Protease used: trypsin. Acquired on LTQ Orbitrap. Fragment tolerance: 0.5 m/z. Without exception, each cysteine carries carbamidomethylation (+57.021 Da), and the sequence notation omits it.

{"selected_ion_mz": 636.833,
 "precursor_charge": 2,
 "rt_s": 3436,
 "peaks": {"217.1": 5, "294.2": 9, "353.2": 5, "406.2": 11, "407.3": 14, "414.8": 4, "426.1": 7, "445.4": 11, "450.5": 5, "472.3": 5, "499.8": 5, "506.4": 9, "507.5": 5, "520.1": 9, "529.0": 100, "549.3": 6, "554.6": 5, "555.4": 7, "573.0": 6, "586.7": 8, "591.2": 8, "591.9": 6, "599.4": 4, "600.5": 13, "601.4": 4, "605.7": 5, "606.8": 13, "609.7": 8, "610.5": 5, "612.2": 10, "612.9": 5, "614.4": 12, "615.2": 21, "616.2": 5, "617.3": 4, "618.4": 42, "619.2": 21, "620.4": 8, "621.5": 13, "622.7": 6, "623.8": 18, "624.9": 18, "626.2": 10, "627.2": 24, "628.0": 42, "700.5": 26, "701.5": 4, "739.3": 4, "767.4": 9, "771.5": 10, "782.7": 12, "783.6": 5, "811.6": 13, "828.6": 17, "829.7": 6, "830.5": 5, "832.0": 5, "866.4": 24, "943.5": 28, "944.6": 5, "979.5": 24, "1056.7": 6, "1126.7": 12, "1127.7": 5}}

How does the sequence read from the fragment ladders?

Neutral precursor mass: 1271.651 Da, from m/z 636.833 at charge 2+.

From the C-terminus, the y series, with water plus one proton (19.018) as its origin:
y2 294.2: +275.2 = a gap that fits C(+57.02) + D, or F + K/Q, or K/Q + M(+15.99) (order open)
y3 407.3: +113.1 = L/I
y4 506.4: +99.1 = V
y6 700.5: +194.1 = a gap that fits G + H, or P + P (order open)
y7 828.6: +128.1 = K/Q
y8 943.5: +114.9 = D
y9 1056.7: +113.2 = L/I
Remainder from the last y ion to MH+: 216.0 = a gap that fits D + T, or E + S (order open)

b series, read from the N-terminus, starting from a proton (1.007):
b2 217.1: +216.1 = a gap that fits D + T, or E + S (order open)
b4 445.4: +228.3 = a gap that fits D + L/I, or E + V, or M + P, or N + N (order open)
b ion 767.4: +322.0 = a gap that this step does not resolve
b ion 866.4: +99.0 = V
b ion 979.5: +113.1 = L/I
b ion 1126.7: +147.2 = F
What remains between the final b ion and the whole peptide (MH+, less water)? 127.9 = K/Q

These steps get as far as {216.1}LD(K/Q){194.1}VLF(K/Q), leaving the gaps open. Each L may be isoleucine.

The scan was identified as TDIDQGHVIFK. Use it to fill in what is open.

216.1 Da is TD, whose residues add up to 216.075.
194.1 Da is GH, whose residues add up to 194.080.
Peptide mass: 1271.651 Da (calculated).

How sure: 0.99
Peak labels: {"217.1": "b2", "294.2": "y2", "407.3": "y3", "414.8": "y7++", "445.4": "b4", "472.3": "y8++", "506.4": "y4", "529.0": "y9++", "628.0": "parent-H2O++", "700.5": "y6", "701.5": "y6 iso1", "767.4": "b7", "811.6": "y7-NH3", "828.6": "y7", "829.7": "y7 iso1", "866.4": "b8", "943.5": "y8", "944.6": "y8 iso1", "979.5": "b9", "1056.7": "y9", "1126.7": "b10", "1127.7": "b10 iso1"}